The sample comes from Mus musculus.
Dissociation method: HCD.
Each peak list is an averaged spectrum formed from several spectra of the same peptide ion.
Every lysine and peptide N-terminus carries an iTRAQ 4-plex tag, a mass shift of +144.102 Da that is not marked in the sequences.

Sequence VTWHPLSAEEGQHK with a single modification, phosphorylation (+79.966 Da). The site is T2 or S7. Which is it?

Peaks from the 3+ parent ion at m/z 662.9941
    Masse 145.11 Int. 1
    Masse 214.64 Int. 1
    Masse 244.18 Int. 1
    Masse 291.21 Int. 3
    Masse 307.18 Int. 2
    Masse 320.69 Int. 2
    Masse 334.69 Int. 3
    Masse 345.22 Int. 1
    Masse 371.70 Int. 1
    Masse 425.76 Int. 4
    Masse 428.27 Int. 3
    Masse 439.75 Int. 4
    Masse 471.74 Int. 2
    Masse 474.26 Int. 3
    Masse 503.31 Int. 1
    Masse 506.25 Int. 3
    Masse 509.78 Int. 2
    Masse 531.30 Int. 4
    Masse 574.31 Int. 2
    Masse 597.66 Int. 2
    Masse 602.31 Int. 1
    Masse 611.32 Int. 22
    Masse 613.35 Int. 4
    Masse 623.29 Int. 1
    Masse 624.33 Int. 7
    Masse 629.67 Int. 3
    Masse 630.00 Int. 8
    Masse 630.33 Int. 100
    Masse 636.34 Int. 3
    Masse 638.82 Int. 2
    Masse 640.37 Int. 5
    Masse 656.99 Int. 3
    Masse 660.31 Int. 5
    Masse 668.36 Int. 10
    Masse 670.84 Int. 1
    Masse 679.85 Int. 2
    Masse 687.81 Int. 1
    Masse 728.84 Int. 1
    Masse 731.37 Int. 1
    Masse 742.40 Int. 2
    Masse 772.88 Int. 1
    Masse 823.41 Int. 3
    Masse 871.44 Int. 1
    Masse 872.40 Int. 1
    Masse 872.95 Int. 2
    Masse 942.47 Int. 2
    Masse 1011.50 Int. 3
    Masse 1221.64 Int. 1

The modification is located at S7, i.e. VTWHPLS(ph)AEEGQHK. The modification must be on S7, not on T2, to fit b6++ at 439.75, y10++ at 660.31 and b4 at 668.36.

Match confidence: 0.99
Peak assignments:
mz,ion
291.21,y1
428.27,y2
214.64,y2++
613.35,y4
307.18,y4++
742.40,y5
371.70,y5++
871.44,y6
942.47,y7
471.74,y7++
660.31,y10++
728.84,y11++
872.40,y13++
244.18,b1
345.22,b2
531.30,b3
668.36,b4
334.69,b4++
439.75,b6++
623.29,b9++
687.81,b10++
1011.50,y8-H3PO4
506.25,y8-H3PO4++
1221.64,y10-H3PO4
611.32,y10-H3PO4++
679.85,y11-H3PO4++
772.88,y12-H3PO4++
823.41,y13-H3PO4++
474.26,b7-H3PO4++
509.78,b8-H3PO4++
574.31,b9-H3PO4++
638.82,b10-H3PO4++
731.37,b12-H3PO4++
503.31,a3
640.37,a4
630.33,precursor-H3PO4+++
656.99,precursor-H2O+++
145.11,tag ion